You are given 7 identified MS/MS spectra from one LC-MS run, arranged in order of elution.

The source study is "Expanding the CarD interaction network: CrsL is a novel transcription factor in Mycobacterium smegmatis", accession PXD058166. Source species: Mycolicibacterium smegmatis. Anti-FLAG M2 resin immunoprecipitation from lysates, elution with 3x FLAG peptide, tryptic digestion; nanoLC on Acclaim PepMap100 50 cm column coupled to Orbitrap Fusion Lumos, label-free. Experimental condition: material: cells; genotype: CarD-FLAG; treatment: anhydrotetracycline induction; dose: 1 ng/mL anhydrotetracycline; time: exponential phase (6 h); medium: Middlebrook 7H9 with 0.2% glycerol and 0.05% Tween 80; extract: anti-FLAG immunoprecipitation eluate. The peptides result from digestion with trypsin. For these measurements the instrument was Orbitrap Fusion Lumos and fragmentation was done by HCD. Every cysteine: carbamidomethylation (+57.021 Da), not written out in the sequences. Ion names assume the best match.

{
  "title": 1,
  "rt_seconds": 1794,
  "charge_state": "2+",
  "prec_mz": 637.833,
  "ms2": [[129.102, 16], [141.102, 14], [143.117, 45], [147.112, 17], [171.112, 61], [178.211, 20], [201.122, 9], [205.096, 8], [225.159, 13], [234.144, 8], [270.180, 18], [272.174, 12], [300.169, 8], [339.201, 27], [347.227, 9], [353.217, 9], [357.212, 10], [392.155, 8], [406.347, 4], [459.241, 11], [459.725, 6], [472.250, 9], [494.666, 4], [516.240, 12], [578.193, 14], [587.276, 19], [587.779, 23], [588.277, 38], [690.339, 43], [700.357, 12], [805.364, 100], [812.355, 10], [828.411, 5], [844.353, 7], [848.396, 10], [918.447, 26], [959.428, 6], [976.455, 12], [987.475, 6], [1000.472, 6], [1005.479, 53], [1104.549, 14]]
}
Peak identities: 147.112 (y1 +K) | 234.144 (y2 +S) | 347.227 (y3 +L) | 690.339 (y7) | 805.364 (y8 +D) | 918.447 (y9 +I) | 459.725 (y9^2+) | 1005.479 (y10 +S) | 1104.549 (y11 +V) | 171.112 (b2 +AV) | 270.180 (b3 +V) | 357.212 (b4 +S) | 129.102 (y1-18) | 987.475 (y10-18) | 339.201 (b4-18) | 143.117 (a2) | 201.122 (int. SI)
Interpretation: AVVSIDGGNDLSK - 99%
PTMs: none
Formula: C53H91N15O21
From protein: R3H domain-containing protein (MSMEG_6941, A0R7J6)
Observed mass: 1273.651 Da

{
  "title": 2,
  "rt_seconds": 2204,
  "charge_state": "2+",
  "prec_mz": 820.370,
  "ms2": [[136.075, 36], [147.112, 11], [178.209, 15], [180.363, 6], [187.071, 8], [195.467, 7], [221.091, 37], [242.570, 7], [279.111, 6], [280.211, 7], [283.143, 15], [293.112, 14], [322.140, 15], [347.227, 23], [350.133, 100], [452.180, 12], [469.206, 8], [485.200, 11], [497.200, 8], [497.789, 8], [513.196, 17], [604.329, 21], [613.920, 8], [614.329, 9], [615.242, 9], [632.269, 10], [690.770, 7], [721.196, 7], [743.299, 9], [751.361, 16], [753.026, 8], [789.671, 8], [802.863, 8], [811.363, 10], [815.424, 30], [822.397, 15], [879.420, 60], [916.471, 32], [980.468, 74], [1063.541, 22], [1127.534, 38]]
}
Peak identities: 147.112 (y1 +K) | 347.227 (y3 +SI) | 604.329 (y6 +GAE) | 751.361 (y7 +M(+15.99)) | 822.397 (y8 +A) | 879.420 (y9 +G) | 980.468 (y10 +T) | 1127.534 (y11 +F) | 221.091 (b2 +YG) | 350.133 (b3 +E) | 513.196 (b4 +Y) | 815.424 (y9-64) | 916.471 (y10-64) | 1063.541 (y11-64) | 743.299 (b6-18) | 322.140 (a3) | 485.200 (a4) | 811.363 (precursor-18^2+) | 187.071 (int. GE) | 293.112 (int. EY) | 469.206 (int. YFTG) | 497.200 (int. GEYF) | 136.075 (imm(Y))
Interpretation: YGEYFTGAM(+15.99)GAESIK - 99%
PTMs: oxidation on M9
Formula: C73H106N16O25S
From protein: DNA-directed RNA polymerase subunit beta' (rpoC, A0QS66)
Observed mass: 1638.725 Da

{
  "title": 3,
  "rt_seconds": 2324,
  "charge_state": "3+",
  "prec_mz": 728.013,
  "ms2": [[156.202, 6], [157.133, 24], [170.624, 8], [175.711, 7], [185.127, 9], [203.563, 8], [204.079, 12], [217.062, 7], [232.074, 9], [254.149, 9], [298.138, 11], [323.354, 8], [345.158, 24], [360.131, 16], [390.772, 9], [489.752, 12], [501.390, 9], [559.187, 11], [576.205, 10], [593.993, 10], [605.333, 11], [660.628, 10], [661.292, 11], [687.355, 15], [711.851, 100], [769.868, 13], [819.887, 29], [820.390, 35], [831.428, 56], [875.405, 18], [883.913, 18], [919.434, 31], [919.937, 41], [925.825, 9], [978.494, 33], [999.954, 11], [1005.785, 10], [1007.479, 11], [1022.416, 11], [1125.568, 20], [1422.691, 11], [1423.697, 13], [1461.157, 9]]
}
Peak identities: 605.333 (y6) | 831.428 (y8 +PE) | 978.494 (y9 +F) | 489.752 (y9^2+) | 1125.568 (y10 +F) | 1422.691 (y13 +PEA) | 711.851 (y13^2+) | 819.887 (y15^2+ +TD) | 883.913 (y16^2+ +Q) | 919.434 (y17^2+ +A) | 185.127 (b2 +AL) | 345.158 (b3 +C) | 875.405 (y16-17^2+) | 157.133 (a2) | 204.079 (int. CA-28) | 232.074 (int. CA) | 298.138 (int. PEA) | 360.131 (int. CAQ) | 820.390 (y15^2+ 13C) | 919.937 (y17^2+ 13C) | 1423.697 (y13 13C)
Interpretation: ALCAQTDPEAFFPEKGGSTR - 90%
PTMs: only the fixed ones
Formula: C94H144N26O32S
From protein: Transcriptional regulator WhiB2 (whiB2, A0QTG3)
Observed mass: 2181.017 Da

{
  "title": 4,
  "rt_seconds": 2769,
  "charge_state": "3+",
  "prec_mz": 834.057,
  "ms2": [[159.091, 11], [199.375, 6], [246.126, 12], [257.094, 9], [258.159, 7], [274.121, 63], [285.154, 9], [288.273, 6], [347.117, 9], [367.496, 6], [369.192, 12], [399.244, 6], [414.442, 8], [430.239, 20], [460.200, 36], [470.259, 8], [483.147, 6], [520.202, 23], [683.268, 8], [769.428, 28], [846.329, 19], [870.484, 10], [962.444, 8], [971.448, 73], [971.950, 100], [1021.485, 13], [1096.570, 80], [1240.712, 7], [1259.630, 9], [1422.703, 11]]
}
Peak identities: 430.239 (y4) | 769.428 (y8) | 870.484 (y9 +T) | 1096.570 (y11 +PE) | 1259.630 (y12 +Y) | 1422.703 (y13 +Y) | 971.448 (y18^2+) | 274.121 (b2 +LC) | 460.200 (b3 +W) | 962.444 (y18-18^2+) | 246.126 (a2) | 347.117 (int. CW) | 520.202 (int. PGYSD) | 683.268 (int. PGYSDY) | 159.091 (imm(W)) | 971.950 (y18^2+ 13C)
Interpretation: LCWVPGYSDYYPETPGGKPTGR - 90%
PTMs: only the fixed ones
Formula: C114H162N28O34S
From protein: 3-oxosteroid 1-dehydrogenase (ksdD, A0R4S9)
Observed mass: 2499.149 Da

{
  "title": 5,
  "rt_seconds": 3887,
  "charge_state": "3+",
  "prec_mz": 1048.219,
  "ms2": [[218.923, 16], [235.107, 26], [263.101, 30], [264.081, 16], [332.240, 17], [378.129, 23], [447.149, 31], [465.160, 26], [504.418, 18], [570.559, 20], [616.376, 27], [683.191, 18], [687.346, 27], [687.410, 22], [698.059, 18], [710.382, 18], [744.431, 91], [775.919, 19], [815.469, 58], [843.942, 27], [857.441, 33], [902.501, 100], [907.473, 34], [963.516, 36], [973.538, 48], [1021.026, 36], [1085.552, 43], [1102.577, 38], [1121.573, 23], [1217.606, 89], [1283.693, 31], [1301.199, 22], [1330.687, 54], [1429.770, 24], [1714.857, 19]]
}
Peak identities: 616.376 (y6) | 687.410 (y7 +A) | 744.431 (y8 +G) | 815.469 (y9 +A) | 902.501 (y10 +S) | 973.538 (y11 +A) | 1102.577 (y12 +E) | 1217.606 (y13 +D) | 1330.687 (y14 +L) | 1429.770 (y15 +V) | 263.101 (b2 +DF) | 378.129 (b3 +D) | 465.160 (b4 +S) | 857.441 (b15^2+) | 963.516 (b17^2+ +VL) | 1021.026 (b18^2+ +D) | 1085.552 (b19^2+ +E) | 447.149 (b4-18) | 235.107 (a2)
Interpretation: DFDSLGQLKRPDEVLVLDEASAGALASGLR - 90%
PTMs: none
Formula: C136H224N38O47
From protein: DNA topoisomerase 1 (topA, A0R5D9)
Observed mass: 3141.635 Da

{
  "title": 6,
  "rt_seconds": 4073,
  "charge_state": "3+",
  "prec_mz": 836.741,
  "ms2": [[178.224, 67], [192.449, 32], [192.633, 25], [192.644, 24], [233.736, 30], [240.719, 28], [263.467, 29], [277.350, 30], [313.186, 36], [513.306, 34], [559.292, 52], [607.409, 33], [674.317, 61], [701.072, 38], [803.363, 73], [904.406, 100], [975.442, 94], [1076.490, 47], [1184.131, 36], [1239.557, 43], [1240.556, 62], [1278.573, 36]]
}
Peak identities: 559.292 (y4) | 674.317 (y5 +D) | 803.363 (y6 +E) | 904.406 (y7 +T) | 975.442 (y8 +A) | 1076.490 (y9 +T) | 1239.557 (y10 +Y) | 313.186 (b4) | 1240.556 (y10 13C)
Interpretation: GAIAQLMGAVAQSAYTATEDQQQR - 90%
PTMs: none
Formula: C104H170N32O38S
Observed mass: 2507.201 Da

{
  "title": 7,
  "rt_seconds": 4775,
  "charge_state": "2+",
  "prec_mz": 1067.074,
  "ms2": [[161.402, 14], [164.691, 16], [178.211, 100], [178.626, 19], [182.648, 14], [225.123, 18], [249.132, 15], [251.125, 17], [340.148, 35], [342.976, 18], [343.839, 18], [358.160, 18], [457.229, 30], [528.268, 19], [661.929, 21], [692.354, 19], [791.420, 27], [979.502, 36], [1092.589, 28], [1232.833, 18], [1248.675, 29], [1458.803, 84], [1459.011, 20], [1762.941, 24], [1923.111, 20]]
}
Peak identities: 692.354 (y8) | 791.420 (y9 +V) | 979.502 (y11 +TS) | 1092.589 (y12 +L) | 1248.675 (y14 +GV) | 1458.803 (y16 +PL) | 358.160 (b3 +EID) | 457.229 (b4 +V) | 528.268 (b5 +A) | 225.123 (b2-18) | 340.148 (b3-18)
Interpretation: EIDVAFPLGVLTSVTGVSGSGK - 90%
PTMs: none
Formula: C95H157N23O32
From protein: UvrABC system protein A (uvrA, A0QYW4)
Observed mass: 2132.133 Da